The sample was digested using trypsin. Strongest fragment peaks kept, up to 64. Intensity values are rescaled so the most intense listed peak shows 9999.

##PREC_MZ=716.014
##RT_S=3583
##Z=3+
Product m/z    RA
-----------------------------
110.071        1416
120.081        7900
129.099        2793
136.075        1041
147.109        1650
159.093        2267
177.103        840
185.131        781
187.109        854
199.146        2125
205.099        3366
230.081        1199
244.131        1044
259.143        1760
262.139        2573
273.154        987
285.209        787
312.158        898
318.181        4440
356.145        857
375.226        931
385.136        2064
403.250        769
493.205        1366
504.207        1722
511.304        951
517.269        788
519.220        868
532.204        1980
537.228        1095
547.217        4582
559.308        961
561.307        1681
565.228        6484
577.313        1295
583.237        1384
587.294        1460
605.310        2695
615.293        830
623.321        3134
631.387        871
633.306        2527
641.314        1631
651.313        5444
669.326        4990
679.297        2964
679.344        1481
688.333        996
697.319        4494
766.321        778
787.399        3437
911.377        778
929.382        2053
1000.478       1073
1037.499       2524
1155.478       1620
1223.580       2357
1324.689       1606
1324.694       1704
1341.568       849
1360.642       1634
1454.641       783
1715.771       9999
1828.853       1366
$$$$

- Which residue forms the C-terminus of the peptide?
  K = lysine.

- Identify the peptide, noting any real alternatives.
  FGLIPEEHWSYPEWIDK
Confidence: high

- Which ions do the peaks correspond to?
  110.071 -> Imm-H | 120.081 -> Imm-F | 136.075 -> Imm-Y | 159.093 -> Imm-W | 177.103 -> a2+ | 205.099 -> b2+ | 244.131 -> y2-H2O+ | 262.139 -> y2+ | 318.181 -> b3+ | 356.145 -> int PEE | 375.226 -> y3+ | 493.205 -> int PEEH | 561.307 -> y4+ | 766.321 -> int PEEHWS | 787.399 -> y6+ | 1000.478 -> b16++ | 1037.499 -> y8+ | 1223.580 -> y9+ | 1360.642 -> y10+ | 1715.771 -> y13+ | 1828.853 -> y14+

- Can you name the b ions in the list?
  b2, b3 and b16.